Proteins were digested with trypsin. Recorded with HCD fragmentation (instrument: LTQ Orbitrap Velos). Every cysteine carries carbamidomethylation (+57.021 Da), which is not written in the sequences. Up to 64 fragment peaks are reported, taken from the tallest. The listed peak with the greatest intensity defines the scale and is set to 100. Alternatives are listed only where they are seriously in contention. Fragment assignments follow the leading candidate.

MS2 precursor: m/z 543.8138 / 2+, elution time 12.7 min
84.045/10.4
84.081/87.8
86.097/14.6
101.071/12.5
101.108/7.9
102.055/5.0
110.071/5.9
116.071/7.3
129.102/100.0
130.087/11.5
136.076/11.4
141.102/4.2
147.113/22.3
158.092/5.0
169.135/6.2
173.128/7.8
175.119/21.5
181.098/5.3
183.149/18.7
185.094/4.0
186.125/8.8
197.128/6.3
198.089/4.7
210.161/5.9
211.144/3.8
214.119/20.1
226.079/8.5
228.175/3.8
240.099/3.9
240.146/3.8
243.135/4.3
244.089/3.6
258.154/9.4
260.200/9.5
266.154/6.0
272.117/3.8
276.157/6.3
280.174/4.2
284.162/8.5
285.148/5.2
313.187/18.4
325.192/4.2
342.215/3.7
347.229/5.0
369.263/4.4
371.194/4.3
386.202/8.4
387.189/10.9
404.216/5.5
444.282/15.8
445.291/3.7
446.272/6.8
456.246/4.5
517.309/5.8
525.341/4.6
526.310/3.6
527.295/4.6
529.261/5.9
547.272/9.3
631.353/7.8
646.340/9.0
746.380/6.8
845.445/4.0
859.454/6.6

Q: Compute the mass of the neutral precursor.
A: Applying (m/z − 1.00728) × 2 yields 1085.613 Da.

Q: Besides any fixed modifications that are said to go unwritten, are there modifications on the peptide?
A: Yes, it has methylation on E6.

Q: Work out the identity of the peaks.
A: y1 147.113; y2 276.157; y3 404.216; y4 547.272; y5 646.340; y7 859.454; b2 228.175; b3 342.215; y1-H2O 129.102; y1-NH3 130.087; y3-H2O 386.202; y3-NH3 387.189; y4-H2O 529.261; b2-H2O 210.161; b2-NH3 211.144; b3-NH3 325.192; a1 101.108; imm. E-H2O 84.045; imm. K-NH3 84.081; imm. Q 101.071; imm. E 102.055

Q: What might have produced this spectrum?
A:
  KVNVVE[Methyl]QEK, probability 90%

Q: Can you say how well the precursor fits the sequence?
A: From the calculated m/z, 543.8113, an error of +4.6 ppm follows.

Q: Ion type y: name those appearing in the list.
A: y1, y2, y3, y4, y5 and y7.

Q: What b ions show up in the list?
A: b2 and b3.

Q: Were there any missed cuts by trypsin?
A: 1, located after K1.